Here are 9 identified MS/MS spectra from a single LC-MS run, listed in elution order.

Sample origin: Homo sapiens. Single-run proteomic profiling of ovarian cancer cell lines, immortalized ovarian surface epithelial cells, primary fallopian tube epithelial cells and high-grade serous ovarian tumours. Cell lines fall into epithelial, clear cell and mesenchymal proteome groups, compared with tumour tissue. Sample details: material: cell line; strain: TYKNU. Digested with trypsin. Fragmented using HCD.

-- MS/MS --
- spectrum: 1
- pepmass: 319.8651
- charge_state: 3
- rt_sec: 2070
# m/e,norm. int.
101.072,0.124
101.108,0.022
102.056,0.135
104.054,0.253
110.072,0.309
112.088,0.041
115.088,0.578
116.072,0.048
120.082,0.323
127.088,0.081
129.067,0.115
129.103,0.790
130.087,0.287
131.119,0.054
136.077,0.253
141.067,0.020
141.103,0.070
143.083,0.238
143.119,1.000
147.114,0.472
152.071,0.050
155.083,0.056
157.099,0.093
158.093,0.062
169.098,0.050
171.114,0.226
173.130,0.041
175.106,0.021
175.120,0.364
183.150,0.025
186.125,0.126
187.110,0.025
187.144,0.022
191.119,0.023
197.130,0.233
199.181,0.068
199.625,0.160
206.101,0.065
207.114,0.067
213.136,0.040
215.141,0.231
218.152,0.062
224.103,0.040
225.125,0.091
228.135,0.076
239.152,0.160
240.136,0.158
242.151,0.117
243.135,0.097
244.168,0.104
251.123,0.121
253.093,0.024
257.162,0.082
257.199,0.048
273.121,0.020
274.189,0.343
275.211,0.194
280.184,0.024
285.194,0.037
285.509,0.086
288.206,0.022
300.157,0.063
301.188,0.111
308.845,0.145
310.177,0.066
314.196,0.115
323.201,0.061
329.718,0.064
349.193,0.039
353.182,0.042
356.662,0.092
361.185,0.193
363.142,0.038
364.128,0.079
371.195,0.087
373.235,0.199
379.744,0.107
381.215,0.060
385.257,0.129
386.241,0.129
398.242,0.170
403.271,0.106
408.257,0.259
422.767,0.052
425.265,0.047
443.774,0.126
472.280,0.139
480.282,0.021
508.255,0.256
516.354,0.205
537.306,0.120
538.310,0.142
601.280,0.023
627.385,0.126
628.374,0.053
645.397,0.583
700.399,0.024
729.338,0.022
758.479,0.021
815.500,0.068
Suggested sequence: AAGIEIQKK (prob. 0.99)
Molecular formula: C42H76N12O13
Precursor error: +8.3 ppm
Source protein: Cell division cycle 5-like protein (CDC5L, Q99459)
Observed mass: 956.573 Da
Annotation:
ion	m/z
immonium Q	101.072
immonium K	101.108
immonium E	102.056
a2	115.088
y1-H2O	129.103
y1-NH3	130.087
b2	143.083
y1	147.114
int(AGI)	242.151
y2-H2O	257.199
y2	275.211
int(GIE)	300.157
y5-H2O²⁺	314.196
y5²⁺	323.201
int(EIQ-H2O)	353.182
int(EIQ)	371.195
y6²⁺	379.744
y3-H2O	385.257
y3-NH3	386.241
y3	403.271
y7²⁺	408.257
y8²⁺	443.774
y4	516.354
b6-H2O	537.306
y5-H2O	627.385
y5-NH3	628.374
y5	645.397
y6	758.479
y7	815.500

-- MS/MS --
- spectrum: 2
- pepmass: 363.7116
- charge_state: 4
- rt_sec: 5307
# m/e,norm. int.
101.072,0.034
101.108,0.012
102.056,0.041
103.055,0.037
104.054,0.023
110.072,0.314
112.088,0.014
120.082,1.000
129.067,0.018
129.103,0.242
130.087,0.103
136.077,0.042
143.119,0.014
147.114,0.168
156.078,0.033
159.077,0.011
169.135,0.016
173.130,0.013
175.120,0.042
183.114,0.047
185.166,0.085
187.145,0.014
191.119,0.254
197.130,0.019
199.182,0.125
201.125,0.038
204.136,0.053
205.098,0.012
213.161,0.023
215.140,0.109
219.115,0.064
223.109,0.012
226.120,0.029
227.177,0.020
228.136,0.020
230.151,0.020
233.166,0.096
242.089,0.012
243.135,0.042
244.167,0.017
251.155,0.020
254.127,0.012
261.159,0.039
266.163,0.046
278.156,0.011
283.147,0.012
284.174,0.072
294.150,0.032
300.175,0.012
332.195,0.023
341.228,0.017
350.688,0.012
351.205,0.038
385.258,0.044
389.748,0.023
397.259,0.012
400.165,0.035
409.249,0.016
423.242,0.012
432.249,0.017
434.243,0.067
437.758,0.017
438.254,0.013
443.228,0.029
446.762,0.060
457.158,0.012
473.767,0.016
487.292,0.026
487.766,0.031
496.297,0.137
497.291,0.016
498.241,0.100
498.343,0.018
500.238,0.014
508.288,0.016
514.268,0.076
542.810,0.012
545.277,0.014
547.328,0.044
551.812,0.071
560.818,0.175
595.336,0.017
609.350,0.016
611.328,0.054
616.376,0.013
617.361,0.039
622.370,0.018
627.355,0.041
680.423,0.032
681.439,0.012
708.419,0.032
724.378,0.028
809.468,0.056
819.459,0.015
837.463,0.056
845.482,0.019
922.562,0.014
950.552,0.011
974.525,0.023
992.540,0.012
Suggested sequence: AFLEVNRPQIHK (prob. 0.99)
Molecular formula: C66H106N20O17
Precursor error: +8.8 ppm
Source protein: Holliday junction recognition protein (HJURP, Q8NCD3)
Observed mass: 1450.817 Da
Annotation:
ion	m/z
immonium Q	101.072
immonium K	101.108
immonium E	102.056
immonium H	110.072
immonium R-NH3	112.088
immonium F	120.082
y1-H2O	129.103
y1-NH3	130.087
y1	147.114
a2	191.119
int(LE-CO)	215.140
b2	219.115
int(PQ)	226.120
int(FL-CO)	233.166
int(LE)	243.135
int(FL)	261.159
y2-H2O	266.163
y2	284.174
b3	332.195
y3	397.259
b4-H2O	443.228
y7²⁺	446.762
y8²⁺	496.297
y4-NH3	508.288
y9-H2O²⁺	551.812
y9²⁺	560.818
y10²⁺	617.361
y5	622.370

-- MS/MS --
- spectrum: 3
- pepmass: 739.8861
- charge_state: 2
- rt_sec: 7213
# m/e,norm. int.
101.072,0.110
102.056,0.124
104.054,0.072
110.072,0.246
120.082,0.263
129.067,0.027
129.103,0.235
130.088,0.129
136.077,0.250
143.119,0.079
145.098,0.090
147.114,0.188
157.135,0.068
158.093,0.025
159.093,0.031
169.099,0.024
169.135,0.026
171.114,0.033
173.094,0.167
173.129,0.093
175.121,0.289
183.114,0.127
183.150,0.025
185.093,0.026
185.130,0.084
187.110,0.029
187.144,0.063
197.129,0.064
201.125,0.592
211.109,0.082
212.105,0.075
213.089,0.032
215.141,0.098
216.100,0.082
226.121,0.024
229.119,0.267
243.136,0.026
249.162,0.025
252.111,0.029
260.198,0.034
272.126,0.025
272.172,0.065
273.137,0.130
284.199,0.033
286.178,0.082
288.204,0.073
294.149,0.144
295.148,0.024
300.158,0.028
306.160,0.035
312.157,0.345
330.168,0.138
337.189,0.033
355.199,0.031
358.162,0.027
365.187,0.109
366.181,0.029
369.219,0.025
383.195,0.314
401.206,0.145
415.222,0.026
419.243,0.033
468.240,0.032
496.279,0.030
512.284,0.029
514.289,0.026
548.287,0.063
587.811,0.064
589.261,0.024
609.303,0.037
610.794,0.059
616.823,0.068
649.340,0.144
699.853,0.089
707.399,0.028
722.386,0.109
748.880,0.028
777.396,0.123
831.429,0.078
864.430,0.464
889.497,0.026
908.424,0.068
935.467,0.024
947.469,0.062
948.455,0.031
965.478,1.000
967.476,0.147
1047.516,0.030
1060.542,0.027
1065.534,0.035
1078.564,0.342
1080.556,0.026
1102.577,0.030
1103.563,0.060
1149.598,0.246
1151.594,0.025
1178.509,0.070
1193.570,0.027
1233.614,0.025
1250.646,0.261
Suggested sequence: EVTALTSQTEMLR (prob. 0.99)
Molecular formula: C61H107N17O23S
Precursor error: +8.8 ppm
Source protein: CAP-Gly domain-containing linker protein 2 (CLIP2, Q9UDT6)
Observed mass: 1477.758 Da
Annotation:
ion	m/z
immonium Q	101.072
a1	102.056
immonium M	104.054
int(TA-CO)	145.098
int(AL-CO)	157.135
y1-NH3	158.093
int(TA)	173.094
y1	175.121
int(AL)	185.130
int(LT-CO)	187.144
int(LT-H2O)	197.129
a2	201.125
b2-H2O	211.109
int(LT)	215.141
int(SQ)	216.100
b2	229.119
int(TAL)	286.178
y2	288.204
b3-H2O	312.157
b3	330.168
b4-H2O	383.195
b4	401.206
y3	419.243
b5-H2O	496.279
b5	514.289
y4	548.287
y11-H2O²⁺	616.823
y5	649.340
y6	777.396
y7	864.430
y8-H2O	947.469
y8-NH3	948.455
y8	965.478
y9-H2O	1060.542
y9	1078.564
y10	1149.598
y11-NH3	1233.614
y11	1250.646

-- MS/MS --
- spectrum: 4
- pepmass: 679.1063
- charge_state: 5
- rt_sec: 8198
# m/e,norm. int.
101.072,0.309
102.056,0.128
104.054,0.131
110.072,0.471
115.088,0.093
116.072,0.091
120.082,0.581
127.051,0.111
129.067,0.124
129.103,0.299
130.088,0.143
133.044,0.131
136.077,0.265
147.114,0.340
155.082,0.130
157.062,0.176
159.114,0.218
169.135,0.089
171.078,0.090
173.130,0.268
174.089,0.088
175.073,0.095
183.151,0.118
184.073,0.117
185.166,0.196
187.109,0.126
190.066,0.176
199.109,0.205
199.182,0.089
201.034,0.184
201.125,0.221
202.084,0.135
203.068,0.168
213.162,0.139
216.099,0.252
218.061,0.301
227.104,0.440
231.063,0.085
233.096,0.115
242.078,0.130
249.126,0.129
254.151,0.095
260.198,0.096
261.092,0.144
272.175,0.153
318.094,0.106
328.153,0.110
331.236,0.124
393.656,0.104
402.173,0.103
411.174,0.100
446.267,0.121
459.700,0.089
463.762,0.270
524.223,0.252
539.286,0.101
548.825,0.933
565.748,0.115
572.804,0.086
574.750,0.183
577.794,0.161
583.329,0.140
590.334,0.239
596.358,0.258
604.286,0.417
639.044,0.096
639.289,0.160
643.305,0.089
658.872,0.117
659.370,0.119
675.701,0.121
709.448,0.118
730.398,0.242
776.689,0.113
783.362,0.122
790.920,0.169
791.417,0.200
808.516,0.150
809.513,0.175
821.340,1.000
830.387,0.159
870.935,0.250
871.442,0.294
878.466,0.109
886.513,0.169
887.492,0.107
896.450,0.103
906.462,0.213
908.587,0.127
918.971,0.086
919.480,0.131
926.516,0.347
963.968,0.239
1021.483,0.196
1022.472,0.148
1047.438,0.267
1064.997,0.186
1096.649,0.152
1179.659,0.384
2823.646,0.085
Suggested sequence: GC[+57.0215]GQRFDPETN[+0.9840]SDDAC[+57.0215]TYHPGVPVFHDALK (prob. 0.90) or GC[+57.0215]GQRFDPETNSDDAC[+57.0215]TYHPGVPVFHDALK at M+1 (prob. 0.10)
A deamidated peptide is hard to tell from a heavier isotope of the unmodified one.
Molecular formula: C145H211N41O50S2
Precursor error: +8.3 ppm
Source protein: Cysteine and histidine-rich domain-containing protein 1 (CHORDC1, Q9UHD1)
Observed mass: 3390.495 Da
Annotation under the best match:
ion	m/z
immonium Q	101.072
immonium E	102.056
immonium H	110.072
immonium F	120.082
y1-H2O	129.103
y1-NH3	130.088
immonium C(cam)	133.044
immonium Y	136.077
y1	147.114
int(PG)	155.082
int(N[+0.9840]S-CO)	175.073
a2	190.066
int(PE-CO)	199.109
int(N[+0.9840]S)	203.068
b2	218.061
int(PE)	227.104
int(DD)	231.063
int(PGV)	254.151
y2	260.198
int(N[+0.9840]SD)	318.094
int(PET)	328.153
y3	331.236
b7-H2O²⁺	402.173
b7²⁺	411.174
y4	446.267
b8²⁺	459.700
y8²⁺	463.762
b9²⁺	524.223
b10²⁺	574.750
y5	583.329
y11²⁺	590.334
precursor-NH3⁵⁺	675.701
y6	730.398
y14²⁺	790.920
y14²⁺+i	791.417
b7	821.340
y15²⁺	870.935
y15²⁺+i	871.442
y16²⁺	906.462
y8	926.516
y17²⁺	963.968
y18²⁺	1021.483
b9	1047.438
y19²⁺	1064.997
y11	1179.659

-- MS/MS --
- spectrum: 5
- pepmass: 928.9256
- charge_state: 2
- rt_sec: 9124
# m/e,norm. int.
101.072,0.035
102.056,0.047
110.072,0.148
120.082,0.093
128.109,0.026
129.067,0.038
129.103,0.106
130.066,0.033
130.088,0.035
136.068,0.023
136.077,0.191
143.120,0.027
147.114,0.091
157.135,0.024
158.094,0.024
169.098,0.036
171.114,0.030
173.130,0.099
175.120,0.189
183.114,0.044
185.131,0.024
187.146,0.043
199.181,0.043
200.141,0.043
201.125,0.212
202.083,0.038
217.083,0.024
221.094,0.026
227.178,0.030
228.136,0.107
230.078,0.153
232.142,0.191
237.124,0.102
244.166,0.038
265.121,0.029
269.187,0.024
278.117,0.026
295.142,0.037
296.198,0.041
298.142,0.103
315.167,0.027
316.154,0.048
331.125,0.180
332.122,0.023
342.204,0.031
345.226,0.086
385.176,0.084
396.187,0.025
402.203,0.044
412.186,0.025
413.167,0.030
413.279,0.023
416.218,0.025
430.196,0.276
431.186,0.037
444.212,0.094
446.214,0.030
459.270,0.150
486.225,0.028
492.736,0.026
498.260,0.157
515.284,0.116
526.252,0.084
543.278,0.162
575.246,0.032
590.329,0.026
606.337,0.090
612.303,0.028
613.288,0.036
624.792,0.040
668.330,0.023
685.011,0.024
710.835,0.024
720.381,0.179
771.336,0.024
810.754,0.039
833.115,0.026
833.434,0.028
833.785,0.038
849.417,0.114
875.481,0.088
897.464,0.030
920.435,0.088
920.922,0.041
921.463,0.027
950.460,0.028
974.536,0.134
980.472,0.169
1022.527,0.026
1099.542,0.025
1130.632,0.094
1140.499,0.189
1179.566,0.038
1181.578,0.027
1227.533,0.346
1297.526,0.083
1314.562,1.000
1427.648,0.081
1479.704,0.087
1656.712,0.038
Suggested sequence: VTDNISSC[+57.0215]MENFNLGR (prob. 0.99)
Molecular formula: C75H121N23O28S2
Precursor error: +9.3 ppm
Source protein: tRNA (32-2'-O)-methyltransferase regulator THADA (THADA, Q6YHU6)
Observed mass: 1855.837 Da
Annotation:
ion	m/z
immonium E	102.056
immonium F	120.082
int(LG-CO)	143.120
y1-NH3	158.094
int(LG)	171.114
a2	173.130
y1	175.120
b2-H2O	183.114
int(NI-CO)	200.141
b2	201.125
int(DN-CO)	202.083
int(TD)	217.083
int(NI)	228.136
int(DN)	230.078
y2	232.142
b3-H2O	298.142
int(NIS)	315.167
b3	316.154
int(TDN)	331.125
y3	345.226
a4	402.203
b4-H2O	412.186
b4-NH3	413.167
b4	430.196
int(TDNI)	444.212
y4	459.270
a5	515.284
b5-NH3	526.252
b5	543.278
y5	606.337
b6-H2O	612.303
b6-NH3	613.288
y6	720.381
y7	849.417
y8	980.472
y9	1140.499
y10	1227.533
y11-NH3	1297.526
y11	1314.562
y12	1427.648
y14	1656.712

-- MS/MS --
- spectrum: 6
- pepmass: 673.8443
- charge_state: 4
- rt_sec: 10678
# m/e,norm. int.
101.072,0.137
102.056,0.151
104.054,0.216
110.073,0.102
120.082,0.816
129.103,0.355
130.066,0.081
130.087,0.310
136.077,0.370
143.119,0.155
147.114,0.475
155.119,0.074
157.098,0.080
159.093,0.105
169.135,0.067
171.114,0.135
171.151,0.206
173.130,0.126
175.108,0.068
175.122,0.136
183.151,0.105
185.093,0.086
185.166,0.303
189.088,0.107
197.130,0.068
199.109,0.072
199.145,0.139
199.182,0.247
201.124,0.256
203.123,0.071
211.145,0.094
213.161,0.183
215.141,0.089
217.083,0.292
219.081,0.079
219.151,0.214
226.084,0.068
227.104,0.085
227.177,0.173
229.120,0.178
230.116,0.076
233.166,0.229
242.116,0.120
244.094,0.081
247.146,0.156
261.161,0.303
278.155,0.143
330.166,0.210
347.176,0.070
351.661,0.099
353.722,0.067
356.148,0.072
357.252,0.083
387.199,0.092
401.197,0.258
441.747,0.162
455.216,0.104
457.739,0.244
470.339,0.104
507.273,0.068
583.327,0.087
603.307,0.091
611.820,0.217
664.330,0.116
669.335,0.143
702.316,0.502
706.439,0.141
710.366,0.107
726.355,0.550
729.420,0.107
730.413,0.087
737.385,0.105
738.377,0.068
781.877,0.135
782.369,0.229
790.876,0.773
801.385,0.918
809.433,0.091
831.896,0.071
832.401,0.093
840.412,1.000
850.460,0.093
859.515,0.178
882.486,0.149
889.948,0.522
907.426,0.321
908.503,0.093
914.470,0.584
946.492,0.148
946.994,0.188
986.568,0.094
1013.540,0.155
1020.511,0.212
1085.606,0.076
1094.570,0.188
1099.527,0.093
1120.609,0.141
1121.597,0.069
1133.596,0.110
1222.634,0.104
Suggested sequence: M[+15.9949]AKPEEVLVVENDQGEVVREFMK (prob. 0.99)
Molecular formula: C116H190N30O39S2
Precursor error: +8.6 ppm
Source protein: Exportin-1 (XPO1, O14980)
Observed mass: 2691.348 Da
Annotation:
ion	m/z
immonium Q	101.072
immonium E	102.056
immonium M	104.054
immonium F	120.082
y1-H2O	129.103
y1-NH3	130.087
y1	147.114
int(VV-CO)	171.151
int(VL-CO)	185.166
int(PE-CO)	199.109
int(VV)	199.145
int(EV-CO)	201.124
int(VL)	213.161
b2	219.081
int(EN-H2O)	226.084
int(PE)	227.104
int(EV)	229.120
int(EN)	244.094
y2	278.155
b3	347.176
b6²⁺	351.661
int(PEE)	356.148
b7²⁺	401.197
int(PEEV)	455.216
b8²⁺	457.739
b9²⁺	507.273
y10-NH3²⁺	603.307
y10²⁺	611.820
y11²⁺	669.335
b6	702.316
y5	710.366
y12²⁺	726.355
b7-CH4SO	737.385
y13-H2O²⁺	781.877
y13-NH3²⁺	782.369
y13²⁺	790.876
b7	801.385
y6	809.433
y14-NH3²⁺	831.896
y14-NH3²⁺+i	832.401
y14²⁺	840.412
y15²⁺	889.948
y7	908.503
b8	914.470
y16²⁺	946.492
y16²⁺+i	946.994
b9	1013.540
y9	1094.570
y10	1222.634

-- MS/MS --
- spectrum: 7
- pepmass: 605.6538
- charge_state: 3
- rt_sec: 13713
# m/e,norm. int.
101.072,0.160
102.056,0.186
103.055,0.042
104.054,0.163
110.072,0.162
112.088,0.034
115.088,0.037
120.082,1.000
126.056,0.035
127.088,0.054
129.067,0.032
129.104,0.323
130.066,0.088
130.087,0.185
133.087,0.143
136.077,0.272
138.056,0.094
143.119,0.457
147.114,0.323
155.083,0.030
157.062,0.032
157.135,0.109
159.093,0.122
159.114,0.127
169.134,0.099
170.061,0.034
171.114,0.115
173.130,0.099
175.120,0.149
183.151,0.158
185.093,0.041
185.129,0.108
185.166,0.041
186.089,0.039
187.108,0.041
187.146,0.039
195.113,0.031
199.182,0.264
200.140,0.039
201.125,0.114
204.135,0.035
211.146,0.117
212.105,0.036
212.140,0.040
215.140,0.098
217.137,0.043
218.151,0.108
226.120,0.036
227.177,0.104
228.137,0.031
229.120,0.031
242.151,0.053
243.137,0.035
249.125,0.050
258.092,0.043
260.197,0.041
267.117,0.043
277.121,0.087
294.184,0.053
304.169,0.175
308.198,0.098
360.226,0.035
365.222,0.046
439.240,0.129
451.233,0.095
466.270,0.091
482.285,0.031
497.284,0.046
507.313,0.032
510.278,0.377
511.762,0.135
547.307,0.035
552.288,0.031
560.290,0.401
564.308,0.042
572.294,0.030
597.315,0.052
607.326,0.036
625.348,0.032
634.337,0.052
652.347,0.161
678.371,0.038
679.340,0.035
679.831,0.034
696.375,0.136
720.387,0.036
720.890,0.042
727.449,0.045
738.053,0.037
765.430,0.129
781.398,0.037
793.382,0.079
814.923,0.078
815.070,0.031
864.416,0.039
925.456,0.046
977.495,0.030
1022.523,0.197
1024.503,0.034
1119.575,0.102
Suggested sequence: VSPPLMAPPC[+57.0215]IWTFAK (prob. 0.99)
Molecular formula: C86H131N19O20S2
Precursor error: +7.5 ppm
Source protein: Protein TMED8 (TMED8, Q6PL24)
Observed mass: 1813.940 Da
Annotation:
ion	m/z
immonium M	104.054
immonium F	120.082
y1-H2O	129.104
y1-NH3	130.087
y1	147.114
immonium W	159.093
a2	159.114
b2	187.108
y2-H2O	200.140
y2-NH3	201.125
y2	218.151
int(PPL)	308.198
y3	365.222
int(PPLM)	439.240
y4	466.270
int(PPLMA)	510.278
y8²⁺	511.762
y9²⁺	560.290
b6-H2O	607.326
b6	625.348
y5-H2O	634.337
y5	652.347
b7-H2O	678.371
b7	696.375
y6	765.430
y14²⁺	814.923
y7	925.456
y8	1022.523
y9	1119.575

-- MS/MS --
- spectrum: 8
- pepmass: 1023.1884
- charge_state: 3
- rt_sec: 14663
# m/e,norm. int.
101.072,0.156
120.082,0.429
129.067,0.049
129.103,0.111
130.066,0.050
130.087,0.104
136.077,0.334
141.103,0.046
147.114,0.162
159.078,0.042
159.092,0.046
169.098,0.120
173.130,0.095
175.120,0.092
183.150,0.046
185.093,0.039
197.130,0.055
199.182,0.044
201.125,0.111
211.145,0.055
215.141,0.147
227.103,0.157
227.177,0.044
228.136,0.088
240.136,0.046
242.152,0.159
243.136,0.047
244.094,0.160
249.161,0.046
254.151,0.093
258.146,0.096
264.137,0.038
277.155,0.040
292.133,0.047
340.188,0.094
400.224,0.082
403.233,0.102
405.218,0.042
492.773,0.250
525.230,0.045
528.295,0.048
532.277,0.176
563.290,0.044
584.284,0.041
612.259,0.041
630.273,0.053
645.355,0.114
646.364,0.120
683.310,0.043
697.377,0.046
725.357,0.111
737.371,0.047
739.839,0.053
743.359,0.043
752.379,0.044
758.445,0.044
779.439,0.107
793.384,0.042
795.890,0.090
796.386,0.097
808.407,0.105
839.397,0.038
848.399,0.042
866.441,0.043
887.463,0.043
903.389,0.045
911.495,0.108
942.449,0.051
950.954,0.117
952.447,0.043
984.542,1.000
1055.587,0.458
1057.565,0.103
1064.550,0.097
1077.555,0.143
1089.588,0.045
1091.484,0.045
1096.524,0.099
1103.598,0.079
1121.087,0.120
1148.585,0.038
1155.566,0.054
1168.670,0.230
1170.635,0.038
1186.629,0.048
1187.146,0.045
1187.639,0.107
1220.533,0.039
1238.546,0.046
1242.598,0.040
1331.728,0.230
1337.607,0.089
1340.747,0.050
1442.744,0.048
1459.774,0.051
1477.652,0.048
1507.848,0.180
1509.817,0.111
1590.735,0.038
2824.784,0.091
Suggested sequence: ELDQGSLC[+57.0215]TSFVGTLQYLAPELLEQQK (prob. 0.99)
Molecular formula: C135H215N33O46S
Precursor error: +7.0 ppm
Source protein: Inhibitor of nuclear factor kappa-B kinase subunit beta (IKBKB, O14920)
Observed mass: 3066.543 Da
Annotation:
ion	m/z
immonium Q	101.072
immonium F	120.082
y1-H2O	129.103
y1-NH3	130.087
immonium Y	136.077
int(AP-CO)	141.103
y1	147.114
int(GT)	159.078
int(AP)	169.098
int(SL-CO)	173.130
int(LL-CO)	199.182
int(SL)	201.125
a2	215.141
int(PE)	227.103
int(LL)	227.177
int(LQ)	242.152
b2	243.136
int(DQ)	244.094
int(YL-CO)	249.161
y2-NH3	258.146
int(QY-CO)	264.137
int(YL)	277.155
int(QY)	292.133
int(PEL)	340.188
int(GTLQ)	400.224
y3	403.233
int(LQY)	405.218
y8²⁺	492.773
b5-H2O	525.230
y9²⁺	528.295
y4	532.277
b6-H2O	612.259
b6	630.273
y5	645.355
b7-H2O	725.357
b7	743.359
y6	758.445
b8	903.389
y8	984.542
y9	1055.587
b10	1091.484
y10	1168.670
b11-H2O	1220.533
b11	1238.546
y11	1331.728
b12	1337.607
y12-NH3	1442.744
y12	1459.774
b14-H2O	1477.652
b15-H2O	1590.735

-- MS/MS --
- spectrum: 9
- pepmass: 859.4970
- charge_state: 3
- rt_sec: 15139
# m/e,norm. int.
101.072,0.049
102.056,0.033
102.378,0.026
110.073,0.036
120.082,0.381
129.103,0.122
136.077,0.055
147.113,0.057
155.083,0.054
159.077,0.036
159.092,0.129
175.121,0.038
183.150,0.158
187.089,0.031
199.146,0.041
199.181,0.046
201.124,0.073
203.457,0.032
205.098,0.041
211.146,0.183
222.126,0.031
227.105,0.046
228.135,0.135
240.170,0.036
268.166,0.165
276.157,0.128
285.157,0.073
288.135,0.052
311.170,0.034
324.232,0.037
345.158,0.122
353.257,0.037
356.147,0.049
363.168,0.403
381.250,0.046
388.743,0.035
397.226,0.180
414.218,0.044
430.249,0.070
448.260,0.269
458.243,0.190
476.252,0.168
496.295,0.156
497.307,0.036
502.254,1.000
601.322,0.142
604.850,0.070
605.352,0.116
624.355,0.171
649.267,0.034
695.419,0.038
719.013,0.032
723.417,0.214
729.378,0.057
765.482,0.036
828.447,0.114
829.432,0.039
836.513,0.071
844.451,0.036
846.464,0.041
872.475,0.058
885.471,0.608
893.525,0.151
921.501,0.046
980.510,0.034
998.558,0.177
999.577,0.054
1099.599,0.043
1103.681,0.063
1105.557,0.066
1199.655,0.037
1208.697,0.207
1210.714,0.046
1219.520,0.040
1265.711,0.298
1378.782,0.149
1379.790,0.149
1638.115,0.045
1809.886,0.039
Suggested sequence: GTFGIPLWVQVLGPLIGVQVPEEK (prob. 0.90)
Molecular formula: C123H194N28O32
Precursor error: +10.8 ppm
Observed mass: 2575.469 Da
Annotation:
ion	m/z
immonium Q	101.072
immonium E	102.056
immonium F	120.082
y1-H2O	129.103
y1	147.113
int(GP)	155.083
b2	159.077
immonium W	159.092
int(IP-CO)	183.150
int(FG)	205.098
int(IP)	211.146
int(PE)	227.105
int(VQ)	228.135
int(GIP)	268.166
y2	276.157
int(GVQ)	285.157
b3-H2O	288.135
int(IPL)	324.232
b4-H2O	345.158
int(PEE)	356.147
b4	363.168
int(GIPL)	381.250
int(PLW)	397.226
int(WVQ)	414.218
a5	448.260
b5-H2O	458.243
b5	476.252
int(PLWV)	496.295
y4	502.254
y5	601.322
y11²⁺	604.850
y12-H2O²⁺	624.355
int(PLWVQV)	723.417
y6	729.378
y7	828.447
b8	872.475
y8	885.471
y9	998.558
b10	1099.599
y11	1208.697
y12	1265.711
y13	1378.782
y13+i	1379.790